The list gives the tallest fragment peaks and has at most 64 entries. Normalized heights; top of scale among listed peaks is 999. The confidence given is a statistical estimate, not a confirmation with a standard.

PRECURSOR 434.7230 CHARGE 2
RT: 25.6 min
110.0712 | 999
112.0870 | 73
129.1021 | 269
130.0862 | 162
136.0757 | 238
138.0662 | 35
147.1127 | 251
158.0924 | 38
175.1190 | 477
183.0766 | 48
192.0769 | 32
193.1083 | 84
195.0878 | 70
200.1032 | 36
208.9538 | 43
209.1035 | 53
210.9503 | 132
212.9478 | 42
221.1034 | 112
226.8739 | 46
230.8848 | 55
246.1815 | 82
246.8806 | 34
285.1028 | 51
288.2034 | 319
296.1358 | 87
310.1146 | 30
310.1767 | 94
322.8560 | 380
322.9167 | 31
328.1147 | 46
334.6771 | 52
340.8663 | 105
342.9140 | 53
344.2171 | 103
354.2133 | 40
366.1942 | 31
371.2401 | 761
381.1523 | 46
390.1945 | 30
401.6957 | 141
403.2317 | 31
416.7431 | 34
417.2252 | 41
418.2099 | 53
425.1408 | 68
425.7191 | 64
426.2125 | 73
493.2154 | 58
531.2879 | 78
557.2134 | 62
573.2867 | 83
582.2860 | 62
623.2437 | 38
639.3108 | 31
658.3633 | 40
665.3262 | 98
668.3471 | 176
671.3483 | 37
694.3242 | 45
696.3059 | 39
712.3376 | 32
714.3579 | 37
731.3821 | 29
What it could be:
1) HGDDLRR (high)
PTMs: none
Molecular formula: C34H57N15O12
Mass error: +0.4 ppm
Bond coverage: 5 of 6
Precursor neutral mass: 867.431 Da
Residues the ladder does not order: L5-R6
Fragment matches: 110.0712 imm H, 175.1190 y1+, 112.0870 imm R-NH3, 426.2125 precursor-NH3++, 195.0878 b2+, 425.1408 b4+, 425.7191 precursor-H2O++, 694.3242 b6+, 158.0924 y1-NH3+, 714.3579 y6-NH3+, 366.1942 y6++, 310.1146 b3+, 731.3821 y6+

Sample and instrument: Species sampled: Dehalobacter restrictus. The proteins were cleaved with trypsin. Mass spectrometer: Orbitrap Exploris 480. Fragmentation method: HCD.